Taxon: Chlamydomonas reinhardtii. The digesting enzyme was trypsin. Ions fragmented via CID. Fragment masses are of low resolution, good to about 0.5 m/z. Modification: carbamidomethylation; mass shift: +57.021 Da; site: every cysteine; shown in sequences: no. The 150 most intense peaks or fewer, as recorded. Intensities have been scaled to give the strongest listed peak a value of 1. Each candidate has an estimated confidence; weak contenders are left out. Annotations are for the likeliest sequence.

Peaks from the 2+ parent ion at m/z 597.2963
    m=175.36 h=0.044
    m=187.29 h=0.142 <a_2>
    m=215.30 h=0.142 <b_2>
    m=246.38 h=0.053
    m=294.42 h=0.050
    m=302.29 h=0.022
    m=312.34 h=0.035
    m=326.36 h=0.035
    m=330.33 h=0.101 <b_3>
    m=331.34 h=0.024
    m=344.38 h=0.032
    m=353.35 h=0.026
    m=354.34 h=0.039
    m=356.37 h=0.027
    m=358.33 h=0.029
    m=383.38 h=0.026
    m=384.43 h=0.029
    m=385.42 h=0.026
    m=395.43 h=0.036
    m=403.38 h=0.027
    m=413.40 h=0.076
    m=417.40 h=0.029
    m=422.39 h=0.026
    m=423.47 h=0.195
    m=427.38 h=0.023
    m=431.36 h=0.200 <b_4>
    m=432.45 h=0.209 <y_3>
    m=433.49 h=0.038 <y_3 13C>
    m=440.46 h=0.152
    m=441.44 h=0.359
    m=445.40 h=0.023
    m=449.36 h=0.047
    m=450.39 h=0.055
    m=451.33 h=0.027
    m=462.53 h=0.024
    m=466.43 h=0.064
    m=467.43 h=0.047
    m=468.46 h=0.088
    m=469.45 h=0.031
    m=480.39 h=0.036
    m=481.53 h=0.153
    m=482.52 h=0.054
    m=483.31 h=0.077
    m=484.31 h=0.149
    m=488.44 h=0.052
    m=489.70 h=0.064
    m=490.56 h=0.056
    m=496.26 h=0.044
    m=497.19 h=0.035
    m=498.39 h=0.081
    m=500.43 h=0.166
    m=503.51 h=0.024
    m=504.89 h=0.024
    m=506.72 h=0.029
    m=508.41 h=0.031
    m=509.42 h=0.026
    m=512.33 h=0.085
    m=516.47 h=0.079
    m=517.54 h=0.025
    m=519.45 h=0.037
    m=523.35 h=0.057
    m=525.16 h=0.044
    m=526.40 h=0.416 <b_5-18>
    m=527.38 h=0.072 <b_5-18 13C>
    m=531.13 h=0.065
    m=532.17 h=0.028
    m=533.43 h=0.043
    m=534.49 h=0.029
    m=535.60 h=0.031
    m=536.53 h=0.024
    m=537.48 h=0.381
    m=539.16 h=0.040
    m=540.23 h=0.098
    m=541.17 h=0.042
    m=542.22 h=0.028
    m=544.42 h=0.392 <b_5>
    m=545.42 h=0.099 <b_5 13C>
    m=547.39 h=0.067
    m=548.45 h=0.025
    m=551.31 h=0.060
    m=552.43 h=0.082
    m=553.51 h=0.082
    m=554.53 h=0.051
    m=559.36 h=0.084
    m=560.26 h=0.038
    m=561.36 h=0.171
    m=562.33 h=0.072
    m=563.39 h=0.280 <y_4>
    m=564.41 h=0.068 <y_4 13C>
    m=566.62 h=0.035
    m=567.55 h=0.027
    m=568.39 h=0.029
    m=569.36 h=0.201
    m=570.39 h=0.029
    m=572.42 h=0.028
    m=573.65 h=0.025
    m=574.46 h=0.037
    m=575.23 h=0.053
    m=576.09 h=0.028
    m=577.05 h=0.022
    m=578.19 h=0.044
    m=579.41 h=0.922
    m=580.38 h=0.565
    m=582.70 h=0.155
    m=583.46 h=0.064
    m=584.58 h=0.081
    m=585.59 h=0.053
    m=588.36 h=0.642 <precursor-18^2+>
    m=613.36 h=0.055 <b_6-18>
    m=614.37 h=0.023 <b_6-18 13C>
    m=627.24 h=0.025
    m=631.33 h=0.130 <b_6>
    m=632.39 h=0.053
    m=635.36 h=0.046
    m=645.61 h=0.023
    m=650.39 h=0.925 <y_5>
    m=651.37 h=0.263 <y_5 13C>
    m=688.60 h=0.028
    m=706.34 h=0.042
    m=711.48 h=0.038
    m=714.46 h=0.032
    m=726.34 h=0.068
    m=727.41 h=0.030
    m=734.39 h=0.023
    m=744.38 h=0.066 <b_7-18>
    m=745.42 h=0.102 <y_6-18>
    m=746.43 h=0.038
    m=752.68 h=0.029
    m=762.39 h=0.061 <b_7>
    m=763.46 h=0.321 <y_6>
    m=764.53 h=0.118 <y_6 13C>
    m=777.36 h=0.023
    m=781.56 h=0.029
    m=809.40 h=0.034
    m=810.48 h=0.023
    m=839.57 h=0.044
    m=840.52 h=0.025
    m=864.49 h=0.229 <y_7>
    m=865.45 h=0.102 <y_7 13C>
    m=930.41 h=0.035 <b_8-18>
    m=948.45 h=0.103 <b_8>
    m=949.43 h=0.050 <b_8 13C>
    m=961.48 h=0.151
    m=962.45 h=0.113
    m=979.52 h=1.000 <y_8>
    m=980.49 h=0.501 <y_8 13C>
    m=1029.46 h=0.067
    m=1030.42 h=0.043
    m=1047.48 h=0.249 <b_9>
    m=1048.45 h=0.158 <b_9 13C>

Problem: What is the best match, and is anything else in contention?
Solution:
* DVDTLSMWVK, probability 99%

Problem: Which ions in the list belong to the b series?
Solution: b2, b3, b4, b5, b6, b7, b8 and b9.

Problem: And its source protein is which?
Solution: Uncharacterized protein (CHLRE_12g517150v5, A8J6A7), residues 399 to 408 (shared; other genes: 1).